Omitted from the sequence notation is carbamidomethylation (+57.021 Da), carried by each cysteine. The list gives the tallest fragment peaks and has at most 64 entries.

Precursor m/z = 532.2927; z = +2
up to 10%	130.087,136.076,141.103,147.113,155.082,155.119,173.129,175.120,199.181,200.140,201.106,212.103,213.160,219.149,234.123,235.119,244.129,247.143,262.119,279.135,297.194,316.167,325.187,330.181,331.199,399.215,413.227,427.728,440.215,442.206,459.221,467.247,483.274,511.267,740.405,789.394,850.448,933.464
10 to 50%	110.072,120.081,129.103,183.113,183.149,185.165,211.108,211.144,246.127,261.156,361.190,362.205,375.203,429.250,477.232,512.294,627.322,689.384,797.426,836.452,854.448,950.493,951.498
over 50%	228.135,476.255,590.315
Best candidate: INFVIDTNK
Reliability: confident, 99%
Molecular formula: C48H78N12O15 | Matched intensity: 44% | Bond coverage: 8 of 8 | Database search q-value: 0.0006 | Neutral mass: 1062.571 Da | Residues whose order the peaks leave open: none
Fragment matches:
imm. F	120.081
y1-H2O	129.103
y1-NH3	130.087
y1	147.113
a2	200.140
b2-NH3	211.108
b2	228.135
y2-NH3	244.129
y2	261.156
internal NFV	361.190
y3	362.205
b3	375.203
y4-H2O	459.221
y4	477.232
y5	590.315
y6	689.384
y7	836.452
y8-NH3	933.464
y8	950.493
y8 M+1	951.498

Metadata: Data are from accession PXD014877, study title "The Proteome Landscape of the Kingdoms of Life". Automated in-StageTip (PreOmics iST) lysis, reduction and alkylation at 95 °C, trypsin/LysC digestion; eukaryotic peptides fractionated into 8 high-pH reversed-phase fractions; nanoLC on uPAC micropillar columns, label-free DDA on Q Exactive HF-X. The sample: organism: Gallus gallus; fraction: high-pH fraction 7. Digestion was done with trypsin. The experiment used HCD for fragmentation.